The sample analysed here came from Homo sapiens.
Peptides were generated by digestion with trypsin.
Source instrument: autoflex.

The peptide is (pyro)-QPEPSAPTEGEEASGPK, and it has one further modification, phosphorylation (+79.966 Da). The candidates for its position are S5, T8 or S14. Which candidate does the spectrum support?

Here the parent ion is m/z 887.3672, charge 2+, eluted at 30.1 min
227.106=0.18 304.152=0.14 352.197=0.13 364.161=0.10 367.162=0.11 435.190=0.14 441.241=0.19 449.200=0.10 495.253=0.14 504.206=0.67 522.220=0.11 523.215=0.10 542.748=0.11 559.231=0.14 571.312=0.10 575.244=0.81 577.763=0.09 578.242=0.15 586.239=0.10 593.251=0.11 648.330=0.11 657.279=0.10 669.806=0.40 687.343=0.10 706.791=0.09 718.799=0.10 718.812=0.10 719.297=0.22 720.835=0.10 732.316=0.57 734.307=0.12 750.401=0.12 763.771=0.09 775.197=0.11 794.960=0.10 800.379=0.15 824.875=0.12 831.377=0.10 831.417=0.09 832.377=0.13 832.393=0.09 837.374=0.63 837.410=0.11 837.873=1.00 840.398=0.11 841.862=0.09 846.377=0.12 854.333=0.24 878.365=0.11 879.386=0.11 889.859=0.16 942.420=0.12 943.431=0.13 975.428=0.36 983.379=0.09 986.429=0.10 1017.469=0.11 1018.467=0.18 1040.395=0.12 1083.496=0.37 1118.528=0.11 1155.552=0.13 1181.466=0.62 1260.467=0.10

A fit to y8 at 854.333 and y9 at 983.379 is obtained with S14 and not with T8. Compatible with b6 at 593.251, y8 at 854.333 and y11 at 1181.466: S14. Not compatible: S5. It is on S14, making the peptide (pyro)-QPEPSAPTEGEEAS(ph)GPK.

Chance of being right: 99%
Annotated peaks:
  435.19 b4
  441.24 y5-98
  504.21 b5-18
  522.22 b5
  575.24 b6-18
  577.76 y12-98(2+)
  593.25 b6
  669.81 y14-98(2+)
  718.80 y14(2+)
  854.33 y8
  878.37 precursor-18(2+)
  983.38 y9
  986.43 y10-98
  1083.50 y11-98
  1181.47 y11